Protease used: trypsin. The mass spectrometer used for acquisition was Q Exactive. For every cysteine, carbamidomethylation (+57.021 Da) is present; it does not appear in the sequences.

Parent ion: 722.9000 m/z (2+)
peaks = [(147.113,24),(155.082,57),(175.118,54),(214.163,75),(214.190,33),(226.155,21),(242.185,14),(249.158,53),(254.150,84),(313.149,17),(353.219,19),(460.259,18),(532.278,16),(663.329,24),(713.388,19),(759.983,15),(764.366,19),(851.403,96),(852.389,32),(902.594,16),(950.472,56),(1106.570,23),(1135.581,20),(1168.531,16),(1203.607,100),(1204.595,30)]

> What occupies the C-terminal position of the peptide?
That is arginine (R).

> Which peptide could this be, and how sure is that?
#1 LKPGVVSTMSAQAR [99%]

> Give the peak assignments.
y12 1203.607, y8 851.403, int. PGV 254.150, int. PG 155.082, y9 950.472, y1 175.118, a2 214.190, y6 663.329, y11 1106.570, int. KP 226.155, int. PGVV 353.219, y7 764.366, y5 532.278, b2 242.185

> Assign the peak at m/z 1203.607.
The peak at m/z 1203.607 is the ion y12, which here means the last 12 residues (PGVVSTMSAQAR), charge 1+.